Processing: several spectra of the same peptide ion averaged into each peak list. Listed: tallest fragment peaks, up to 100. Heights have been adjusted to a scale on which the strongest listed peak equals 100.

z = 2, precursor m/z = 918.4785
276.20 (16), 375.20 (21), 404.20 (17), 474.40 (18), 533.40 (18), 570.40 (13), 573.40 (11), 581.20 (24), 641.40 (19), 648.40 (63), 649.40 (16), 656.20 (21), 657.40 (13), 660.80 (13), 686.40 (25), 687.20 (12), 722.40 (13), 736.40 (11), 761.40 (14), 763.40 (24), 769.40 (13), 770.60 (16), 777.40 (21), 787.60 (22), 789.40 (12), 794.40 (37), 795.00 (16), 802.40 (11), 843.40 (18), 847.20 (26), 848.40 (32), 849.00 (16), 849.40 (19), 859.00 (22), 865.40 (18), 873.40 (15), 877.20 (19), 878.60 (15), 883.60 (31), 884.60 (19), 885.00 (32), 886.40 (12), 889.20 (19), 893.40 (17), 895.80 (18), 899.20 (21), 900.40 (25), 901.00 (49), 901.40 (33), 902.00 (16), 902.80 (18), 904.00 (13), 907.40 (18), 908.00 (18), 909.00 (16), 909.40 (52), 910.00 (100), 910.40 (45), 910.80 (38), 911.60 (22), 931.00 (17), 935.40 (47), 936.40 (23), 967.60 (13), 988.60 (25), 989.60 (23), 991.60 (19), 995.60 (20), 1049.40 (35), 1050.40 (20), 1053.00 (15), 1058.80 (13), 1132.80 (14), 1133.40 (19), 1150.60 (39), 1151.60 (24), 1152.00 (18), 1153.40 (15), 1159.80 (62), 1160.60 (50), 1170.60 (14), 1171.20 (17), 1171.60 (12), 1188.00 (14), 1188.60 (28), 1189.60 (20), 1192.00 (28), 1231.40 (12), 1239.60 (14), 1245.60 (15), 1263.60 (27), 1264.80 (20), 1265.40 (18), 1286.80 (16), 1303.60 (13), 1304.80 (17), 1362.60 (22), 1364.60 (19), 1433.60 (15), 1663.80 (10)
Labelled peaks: 276.20 y2 or b2 | 375.20 b3 | 404.20 y3 | 474.40 b4 | 533.40 y4 | 573.40 b5 | 648.40 y5 | 649.40 y5 13C | 686.40 b6 | 761.40 y6 | 769.40 b7-H2O | 787.60 b7 | 848.40 y7 | 883.60 b8-H2O | 884.60 b8-H2O 13C | 901.40 b8 | 909.40 parent-H2O^2 | 935.40 y8 | 936.40 y8 13C | 988.60 b9 | 1049.40 y9 | 1050.40 y9 13C | 1150.60 y10 | 1151.60 y10 13C | 1170.60 b11-H2O | 1188.60 b11 | 1189.60 b11 13C | 1245.60 y11-H2O | 1263.60 y11 | 1303.60 b12 | 1362.60 y12
Candidates, best first:
* FQVVVLTNSSLDEQTR (99%)
PTMs: none
Monoisotopic mass: 1834.9425 Da
Intensity explained: 35%
Order not shown by the fragments: F1-V3, Q14-R16

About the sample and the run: Biological source: Danio rerio. Peptides were fragmented with CID. The fragment scans are low resolution (about ±0.5 m/z).